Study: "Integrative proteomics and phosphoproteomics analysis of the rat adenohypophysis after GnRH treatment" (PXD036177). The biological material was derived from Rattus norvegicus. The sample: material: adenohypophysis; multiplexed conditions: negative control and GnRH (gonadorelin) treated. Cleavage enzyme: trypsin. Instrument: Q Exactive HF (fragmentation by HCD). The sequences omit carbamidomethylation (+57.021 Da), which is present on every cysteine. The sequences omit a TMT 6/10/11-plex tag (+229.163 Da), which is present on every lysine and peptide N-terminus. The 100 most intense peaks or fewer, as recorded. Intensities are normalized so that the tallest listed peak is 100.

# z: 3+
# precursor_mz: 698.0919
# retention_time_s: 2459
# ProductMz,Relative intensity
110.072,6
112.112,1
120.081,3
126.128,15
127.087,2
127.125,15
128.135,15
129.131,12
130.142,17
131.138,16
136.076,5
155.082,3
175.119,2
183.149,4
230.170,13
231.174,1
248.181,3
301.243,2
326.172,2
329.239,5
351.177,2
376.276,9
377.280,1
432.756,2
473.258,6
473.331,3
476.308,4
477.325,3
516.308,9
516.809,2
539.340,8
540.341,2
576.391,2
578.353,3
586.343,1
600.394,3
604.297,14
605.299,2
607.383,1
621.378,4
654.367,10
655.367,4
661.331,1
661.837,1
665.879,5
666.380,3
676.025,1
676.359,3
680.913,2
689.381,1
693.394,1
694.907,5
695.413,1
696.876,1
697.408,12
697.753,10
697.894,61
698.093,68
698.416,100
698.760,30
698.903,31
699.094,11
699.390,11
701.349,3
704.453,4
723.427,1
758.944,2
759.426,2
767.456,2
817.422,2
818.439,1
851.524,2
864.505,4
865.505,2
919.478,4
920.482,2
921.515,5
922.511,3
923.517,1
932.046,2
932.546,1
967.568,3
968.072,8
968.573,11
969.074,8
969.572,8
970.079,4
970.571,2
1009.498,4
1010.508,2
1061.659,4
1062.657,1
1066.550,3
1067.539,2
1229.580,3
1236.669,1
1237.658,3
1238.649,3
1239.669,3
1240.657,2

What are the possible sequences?
GQCVKPLFGAVTK
Chance of being right: 0.99

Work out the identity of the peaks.
120.081 imm F, 126.128 reporter ion, 127.125 reporter ion, 128.135 reporter ion, 129.131 reporter ion, 130.142 reporter ion, 131.138 reporter ion, 230.170 intact tag, 231.174 intact tag iso1, 376.276 y(1)+, 377.280 y(1)+ iso1, 477.325 y(2)+, 516.308 b(5)++, 516.809 b(5)++ iso1, 576.391 y(3)+, 621.378 b(7)++, 694.907 b(8)++, 695.413 b(8)++ iso1, 698.093 precursor+++, 704.453 y(5)+, 723.427 b(9)++, 758.944 b(10)++, 851.524 y(6)+, 1061.659 y(8)+, 1062.657 y(8)+ iso1

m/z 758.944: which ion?
m/z 758.944 is labelled b(10)++, which refers to the first 10 residues (GQCVKPLFGA), charge 2+.

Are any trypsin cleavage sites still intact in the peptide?
Missed cleavages: none.

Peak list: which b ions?
b5, b7, b8, b9 and b10.

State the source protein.
Fibrillin-1 (Fbn1, A6HPX0), residues 669 to 681.